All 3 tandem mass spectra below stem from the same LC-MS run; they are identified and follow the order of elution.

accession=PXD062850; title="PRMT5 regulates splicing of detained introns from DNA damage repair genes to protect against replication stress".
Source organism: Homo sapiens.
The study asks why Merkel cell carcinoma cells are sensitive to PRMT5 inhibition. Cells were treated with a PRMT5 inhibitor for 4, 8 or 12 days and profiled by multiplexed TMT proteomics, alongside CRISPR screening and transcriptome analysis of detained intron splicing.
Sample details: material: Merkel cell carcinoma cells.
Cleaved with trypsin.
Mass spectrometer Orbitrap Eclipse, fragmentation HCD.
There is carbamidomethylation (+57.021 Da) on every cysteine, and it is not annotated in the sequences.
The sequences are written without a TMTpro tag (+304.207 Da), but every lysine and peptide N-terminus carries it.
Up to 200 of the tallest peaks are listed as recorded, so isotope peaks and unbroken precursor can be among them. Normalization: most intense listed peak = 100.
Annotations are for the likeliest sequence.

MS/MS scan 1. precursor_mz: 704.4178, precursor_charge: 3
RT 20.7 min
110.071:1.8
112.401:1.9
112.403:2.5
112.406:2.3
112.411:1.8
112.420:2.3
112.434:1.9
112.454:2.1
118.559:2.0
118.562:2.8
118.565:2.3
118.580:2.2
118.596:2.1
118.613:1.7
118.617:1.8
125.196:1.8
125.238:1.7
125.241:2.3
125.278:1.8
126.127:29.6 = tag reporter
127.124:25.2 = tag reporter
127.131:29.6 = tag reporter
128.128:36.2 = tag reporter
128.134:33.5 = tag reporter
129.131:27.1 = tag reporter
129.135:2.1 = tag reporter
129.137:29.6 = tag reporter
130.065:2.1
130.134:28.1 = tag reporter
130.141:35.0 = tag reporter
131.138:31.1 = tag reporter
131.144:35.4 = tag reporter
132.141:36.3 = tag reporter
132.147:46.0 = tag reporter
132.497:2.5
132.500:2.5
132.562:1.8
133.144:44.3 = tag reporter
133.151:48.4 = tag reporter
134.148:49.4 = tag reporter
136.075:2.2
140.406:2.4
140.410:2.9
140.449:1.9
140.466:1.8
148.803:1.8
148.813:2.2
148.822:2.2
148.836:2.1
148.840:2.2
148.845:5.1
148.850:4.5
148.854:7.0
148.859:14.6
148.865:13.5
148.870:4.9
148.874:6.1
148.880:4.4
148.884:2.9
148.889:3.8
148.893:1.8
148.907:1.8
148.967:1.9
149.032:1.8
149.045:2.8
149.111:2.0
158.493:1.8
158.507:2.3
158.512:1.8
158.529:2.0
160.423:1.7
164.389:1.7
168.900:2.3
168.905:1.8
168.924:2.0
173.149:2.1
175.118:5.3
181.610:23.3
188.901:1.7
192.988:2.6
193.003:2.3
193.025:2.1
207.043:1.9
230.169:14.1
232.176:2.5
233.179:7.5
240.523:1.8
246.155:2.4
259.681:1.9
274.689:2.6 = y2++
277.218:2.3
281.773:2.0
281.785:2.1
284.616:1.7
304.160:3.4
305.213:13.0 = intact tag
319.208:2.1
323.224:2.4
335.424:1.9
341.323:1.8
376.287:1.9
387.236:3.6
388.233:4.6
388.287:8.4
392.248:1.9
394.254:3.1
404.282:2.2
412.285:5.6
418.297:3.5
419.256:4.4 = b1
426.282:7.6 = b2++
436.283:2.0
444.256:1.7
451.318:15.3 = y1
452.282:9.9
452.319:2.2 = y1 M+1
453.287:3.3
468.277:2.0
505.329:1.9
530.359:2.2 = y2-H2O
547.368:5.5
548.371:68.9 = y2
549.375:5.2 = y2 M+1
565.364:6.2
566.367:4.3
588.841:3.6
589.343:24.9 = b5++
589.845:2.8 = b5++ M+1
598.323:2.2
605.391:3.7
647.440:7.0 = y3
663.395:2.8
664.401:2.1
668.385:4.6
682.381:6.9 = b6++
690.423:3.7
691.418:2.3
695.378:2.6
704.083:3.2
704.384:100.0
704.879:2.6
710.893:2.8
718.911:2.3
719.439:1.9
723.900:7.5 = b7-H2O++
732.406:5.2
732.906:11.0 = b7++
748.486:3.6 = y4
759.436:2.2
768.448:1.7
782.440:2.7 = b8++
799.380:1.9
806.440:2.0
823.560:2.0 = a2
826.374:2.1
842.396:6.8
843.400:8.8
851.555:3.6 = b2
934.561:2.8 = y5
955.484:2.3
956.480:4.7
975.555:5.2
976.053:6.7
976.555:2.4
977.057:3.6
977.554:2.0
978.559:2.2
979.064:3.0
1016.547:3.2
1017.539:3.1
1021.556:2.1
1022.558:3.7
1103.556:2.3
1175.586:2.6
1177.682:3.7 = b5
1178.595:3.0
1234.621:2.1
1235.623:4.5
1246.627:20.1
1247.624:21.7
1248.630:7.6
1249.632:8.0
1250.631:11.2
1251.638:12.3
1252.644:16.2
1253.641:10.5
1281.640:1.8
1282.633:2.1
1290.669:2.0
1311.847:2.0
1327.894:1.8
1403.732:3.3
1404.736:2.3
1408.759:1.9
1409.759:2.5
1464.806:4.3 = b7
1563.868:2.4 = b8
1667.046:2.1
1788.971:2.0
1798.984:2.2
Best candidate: NKPNDWTVPK [99%]
PTMs: only the fixed ones; Calculated monoisotopic mass: 2110.2357 Da; Precursor error: -1.9 ppm

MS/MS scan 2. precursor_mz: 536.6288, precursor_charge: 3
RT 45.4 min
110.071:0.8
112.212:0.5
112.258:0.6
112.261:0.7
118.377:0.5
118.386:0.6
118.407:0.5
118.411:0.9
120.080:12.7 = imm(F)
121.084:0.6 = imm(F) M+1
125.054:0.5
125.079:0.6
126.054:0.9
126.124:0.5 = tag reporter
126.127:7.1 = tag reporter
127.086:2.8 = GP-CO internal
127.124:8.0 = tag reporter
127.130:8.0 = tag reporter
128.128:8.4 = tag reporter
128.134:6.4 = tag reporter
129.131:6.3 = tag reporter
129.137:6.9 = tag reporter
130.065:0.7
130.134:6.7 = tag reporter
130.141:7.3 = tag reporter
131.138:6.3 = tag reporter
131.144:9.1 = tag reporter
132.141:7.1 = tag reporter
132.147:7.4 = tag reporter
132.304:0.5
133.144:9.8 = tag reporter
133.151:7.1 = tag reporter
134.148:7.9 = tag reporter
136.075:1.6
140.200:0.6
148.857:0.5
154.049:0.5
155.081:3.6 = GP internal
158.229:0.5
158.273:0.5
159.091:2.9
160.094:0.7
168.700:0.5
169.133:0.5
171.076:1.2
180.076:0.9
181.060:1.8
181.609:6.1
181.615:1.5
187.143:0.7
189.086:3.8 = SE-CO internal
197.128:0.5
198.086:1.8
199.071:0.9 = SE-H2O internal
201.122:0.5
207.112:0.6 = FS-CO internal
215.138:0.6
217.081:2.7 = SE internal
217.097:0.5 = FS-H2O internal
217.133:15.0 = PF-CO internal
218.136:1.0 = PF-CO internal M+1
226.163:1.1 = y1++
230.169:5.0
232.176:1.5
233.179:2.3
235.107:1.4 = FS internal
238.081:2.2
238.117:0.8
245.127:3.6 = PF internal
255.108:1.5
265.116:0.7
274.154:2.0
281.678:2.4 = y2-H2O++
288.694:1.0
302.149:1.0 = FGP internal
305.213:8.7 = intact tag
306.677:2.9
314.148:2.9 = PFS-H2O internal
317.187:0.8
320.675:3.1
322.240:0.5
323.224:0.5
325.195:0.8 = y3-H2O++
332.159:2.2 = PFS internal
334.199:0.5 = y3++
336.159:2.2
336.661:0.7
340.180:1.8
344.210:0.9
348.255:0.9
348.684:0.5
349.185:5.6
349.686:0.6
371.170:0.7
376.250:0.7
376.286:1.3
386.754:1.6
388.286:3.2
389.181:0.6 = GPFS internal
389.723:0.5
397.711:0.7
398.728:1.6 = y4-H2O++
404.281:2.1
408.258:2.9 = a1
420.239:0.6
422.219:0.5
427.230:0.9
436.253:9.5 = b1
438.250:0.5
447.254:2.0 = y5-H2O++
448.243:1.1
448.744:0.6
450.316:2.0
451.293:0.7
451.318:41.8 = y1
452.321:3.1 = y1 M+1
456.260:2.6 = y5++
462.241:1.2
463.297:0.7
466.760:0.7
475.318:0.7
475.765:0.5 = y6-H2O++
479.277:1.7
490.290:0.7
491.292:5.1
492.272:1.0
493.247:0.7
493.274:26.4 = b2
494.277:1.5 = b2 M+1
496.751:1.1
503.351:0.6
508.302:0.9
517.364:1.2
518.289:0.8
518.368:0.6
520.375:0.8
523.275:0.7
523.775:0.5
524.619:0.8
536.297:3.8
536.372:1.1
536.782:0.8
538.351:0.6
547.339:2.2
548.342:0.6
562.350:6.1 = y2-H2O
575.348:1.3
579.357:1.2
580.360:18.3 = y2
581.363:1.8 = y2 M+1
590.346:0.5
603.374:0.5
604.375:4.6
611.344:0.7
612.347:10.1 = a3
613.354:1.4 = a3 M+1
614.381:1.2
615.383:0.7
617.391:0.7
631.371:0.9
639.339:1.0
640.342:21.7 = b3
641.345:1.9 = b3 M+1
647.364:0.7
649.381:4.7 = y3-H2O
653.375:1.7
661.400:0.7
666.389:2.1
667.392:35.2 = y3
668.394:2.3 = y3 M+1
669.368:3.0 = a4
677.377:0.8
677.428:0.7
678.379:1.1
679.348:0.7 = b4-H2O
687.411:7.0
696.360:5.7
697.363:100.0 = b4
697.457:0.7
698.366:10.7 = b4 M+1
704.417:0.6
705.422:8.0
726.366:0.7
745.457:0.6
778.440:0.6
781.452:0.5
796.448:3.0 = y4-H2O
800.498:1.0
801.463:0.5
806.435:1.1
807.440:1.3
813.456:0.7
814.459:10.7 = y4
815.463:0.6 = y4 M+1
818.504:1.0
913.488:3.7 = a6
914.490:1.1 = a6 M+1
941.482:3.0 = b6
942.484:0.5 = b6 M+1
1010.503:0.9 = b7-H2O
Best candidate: MGFGPFSEK [99%]
PTMs: only the fixed ones; Calculated monoisotopic mass: 1606.8674 Da; Precursor error: -1.8 ppm

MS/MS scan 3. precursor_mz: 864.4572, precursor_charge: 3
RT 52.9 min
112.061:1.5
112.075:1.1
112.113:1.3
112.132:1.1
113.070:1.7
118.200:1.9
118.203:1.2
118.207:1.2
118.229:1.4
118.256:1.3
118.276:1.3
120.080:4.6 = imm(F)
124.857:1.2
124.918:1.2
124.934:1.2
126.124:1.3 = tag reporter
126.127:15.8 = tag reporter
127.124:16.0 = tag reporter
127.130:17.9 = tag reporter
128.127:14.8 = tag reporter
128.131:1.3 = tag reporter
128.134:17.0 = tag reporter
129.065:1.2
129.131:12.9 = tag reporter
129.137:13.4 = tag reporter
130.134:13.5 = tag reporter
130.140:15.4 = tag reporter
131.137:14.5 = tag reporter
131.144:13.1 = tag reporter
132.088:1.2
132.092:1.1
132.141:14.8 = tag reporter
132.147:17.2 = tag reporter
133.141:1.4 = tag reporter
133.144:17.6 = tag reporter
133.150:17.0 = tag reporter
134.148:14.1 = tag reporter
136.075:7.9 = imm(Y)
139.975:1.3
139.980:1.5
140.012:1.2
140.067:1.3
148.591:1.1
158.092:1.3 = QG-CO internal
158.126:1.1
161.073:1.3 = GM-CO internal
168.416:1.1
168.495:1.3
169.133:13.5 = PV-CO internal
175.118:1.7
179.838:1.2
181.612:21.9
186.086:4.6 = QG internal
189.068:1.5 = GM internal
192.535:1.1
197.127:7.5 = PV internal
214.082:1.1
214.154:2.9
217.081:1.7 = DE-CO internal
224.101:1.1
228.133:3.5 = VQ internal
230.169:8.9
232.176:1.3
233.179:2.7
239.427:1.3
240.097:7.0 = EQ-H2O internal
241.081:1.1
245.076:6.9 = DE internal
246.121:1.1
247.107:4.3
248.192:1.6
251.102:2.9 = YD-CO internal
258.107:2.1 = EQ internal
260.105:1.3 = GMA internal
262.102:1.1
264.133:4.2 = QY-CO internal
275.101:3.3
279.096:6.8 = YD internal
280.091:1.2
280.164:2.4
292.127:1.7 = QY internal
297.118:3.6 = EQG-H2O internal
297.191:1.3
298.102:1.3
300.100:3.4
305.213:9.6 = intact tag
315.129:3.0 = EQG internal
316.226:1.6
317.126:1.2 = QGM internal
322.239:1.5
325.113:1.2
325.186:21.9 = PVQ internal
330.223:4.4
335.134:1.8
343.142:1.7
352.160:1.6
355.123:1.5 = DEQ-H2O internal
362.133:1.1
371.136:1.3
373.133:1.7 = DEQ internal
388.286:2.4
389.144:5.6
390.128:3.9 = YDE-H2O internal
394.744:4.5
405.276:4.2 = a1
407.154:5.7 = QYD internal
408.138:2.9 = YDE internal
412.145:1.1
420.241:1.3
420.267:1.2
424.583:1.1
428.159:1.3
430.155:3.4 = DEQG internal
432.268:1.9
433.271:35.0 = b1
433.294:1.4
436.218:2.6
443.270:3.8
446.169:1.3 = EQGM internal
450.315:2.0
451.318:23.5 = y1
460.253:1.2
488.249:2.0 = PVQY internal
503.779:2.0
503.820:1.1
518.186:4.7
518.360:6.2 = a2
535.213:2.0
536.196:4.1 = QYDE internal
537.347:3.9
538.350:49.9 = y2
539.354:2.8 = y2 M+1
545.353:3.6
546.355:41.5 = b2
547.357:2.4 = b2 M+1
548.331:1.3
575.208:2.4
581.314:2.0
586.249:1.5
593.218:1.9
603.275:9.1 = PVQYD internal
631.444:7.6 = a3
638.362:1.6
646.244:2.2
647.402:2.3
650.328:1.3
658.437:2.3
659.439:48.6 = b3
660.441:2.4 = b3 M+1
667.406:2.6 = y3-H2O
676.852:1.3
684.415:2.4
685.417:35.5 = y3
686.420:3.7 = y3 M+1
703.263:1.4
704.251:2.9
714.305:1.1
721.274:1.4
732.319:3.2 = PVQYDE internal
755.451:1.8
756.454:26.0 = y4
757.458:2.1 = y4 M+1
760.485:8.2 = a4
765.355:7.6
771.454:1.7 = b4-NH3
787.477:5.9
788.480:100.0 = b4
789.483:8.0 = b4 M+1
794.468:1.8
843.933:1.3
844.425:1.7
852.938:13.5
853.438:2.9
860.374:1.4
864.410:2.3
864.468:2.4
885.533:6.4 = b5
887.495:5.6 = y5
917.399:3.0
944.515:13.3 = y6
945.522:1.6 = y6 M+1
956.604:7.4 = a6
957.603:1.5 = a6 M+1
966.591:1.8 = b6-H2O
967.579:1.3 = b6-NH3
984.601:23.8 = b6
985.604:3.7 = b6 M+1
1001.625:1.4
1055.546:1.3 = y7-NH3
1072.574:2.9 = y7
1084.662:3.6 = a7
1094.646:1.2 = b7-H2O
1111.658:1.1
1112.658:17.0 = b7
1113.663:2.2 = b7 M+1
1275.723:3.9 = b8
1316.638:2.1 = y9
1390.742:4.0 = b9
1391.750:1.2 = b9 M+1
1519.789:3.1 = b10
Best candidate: QLIEPVQYDEQGMAFSK [99%]
PTMs: only the fixed ones; Calculated monoisotopic mass: 2590.3598 Da; Precursor error: -3.9 ppm